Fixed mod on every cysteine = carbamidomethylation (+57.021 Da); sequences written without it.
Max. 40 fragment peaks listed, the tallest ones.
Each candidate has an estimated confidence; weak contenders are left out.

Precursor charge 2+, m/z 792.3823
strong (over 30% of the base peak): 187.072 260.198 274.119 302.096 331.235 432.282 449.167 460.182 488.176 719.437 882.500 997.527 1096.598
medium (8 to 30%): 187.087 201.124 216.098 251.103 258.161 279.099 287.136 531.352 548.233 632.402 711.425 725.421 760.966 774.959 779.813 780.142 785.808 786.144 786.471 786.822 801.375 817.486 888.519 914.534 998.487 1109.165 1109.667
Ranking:
* DADWVDYSTVTALK 99%
Elemental formula: C71H106N16O25
Calculated mass: 1582.7515 Da
Error: -0.9 ppm
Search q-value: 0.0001
Stretches of unproven order: D1-A2, L13-K14
Fragment assignments: 302.10 = b3, 997.53 = y9, 432.28 = y4, 187.07 = b2, 1096.60 = y10, 488.18 = b4, 719.44 = y7, 882.50 = y8, 331.24 = y3, 460.18 = a4, 260.20 = y2, 279.10 = internal DY, 201.12 = internal TV, 251.10 = internal YS, 632.40 = y6, 531.35 = y5

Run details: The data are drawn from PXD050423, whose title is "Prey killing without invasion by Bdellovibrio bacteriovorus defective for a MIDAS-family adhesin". Enzyme used for proteolysis: trypsin. Instrument: Q Exactive; fragmentation: HCD.